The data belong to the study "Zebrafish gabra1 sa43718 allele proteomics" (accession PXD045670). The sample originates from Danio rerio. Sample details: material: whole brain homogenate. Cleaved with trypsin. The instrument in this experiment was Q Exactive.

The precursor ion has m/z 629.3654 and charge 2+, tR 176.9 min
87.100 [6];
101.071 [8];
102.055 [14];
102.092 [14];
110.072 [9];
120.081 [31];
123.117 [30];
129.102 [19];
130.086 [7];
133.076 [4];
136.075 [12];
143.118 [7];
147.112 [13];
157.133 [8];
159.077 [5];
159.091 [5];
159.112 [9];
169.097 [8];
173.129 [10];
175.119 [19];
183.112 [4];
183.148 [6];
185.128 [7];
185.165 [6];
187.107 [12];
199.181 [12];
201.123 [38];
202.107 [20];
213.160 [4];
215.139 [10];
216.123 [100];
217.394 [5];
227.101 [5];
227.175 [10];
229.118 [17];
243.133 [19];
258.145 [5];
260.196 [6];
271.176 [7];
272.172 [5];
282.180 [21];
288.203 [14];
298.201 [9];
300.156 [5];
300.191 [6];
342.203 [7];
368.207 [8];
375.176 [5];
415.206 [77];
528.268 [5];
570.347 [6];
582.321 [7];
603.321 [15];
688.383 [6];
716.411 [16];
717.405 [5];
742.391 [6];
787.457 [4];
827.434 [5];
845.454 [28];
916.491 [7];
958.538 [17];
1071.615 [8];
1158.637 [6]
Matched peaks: 845.45 = y6 | 282.18 = b3-H2O | 175.12 = y1 | 958.54 = y7 | 716.41 = y5 | 603.32 = y4 | 288.20 = y2 | 102.06 = imm. E | 187.11 = b2 | 159.11 = a2 | 169.10 = b2-H2O | 1071.62 = y8 | 271.18 = y2-NH3 | 1158.64 = y9 | 300.19 = b3 | 159.09 = imm. W | 827.43 = y6-H2O
Match: VSLLELWELR, probability 99%
Elemental formula: C59H96N14O16 | Calculated monoisotopic mass: 1256.7129 Da | Bonds covered: 8 of 9 | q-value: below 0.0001 | Organism: Danio rerio | Observed mass: 1256.716 Da | Residues the ladder does not order: W7-E8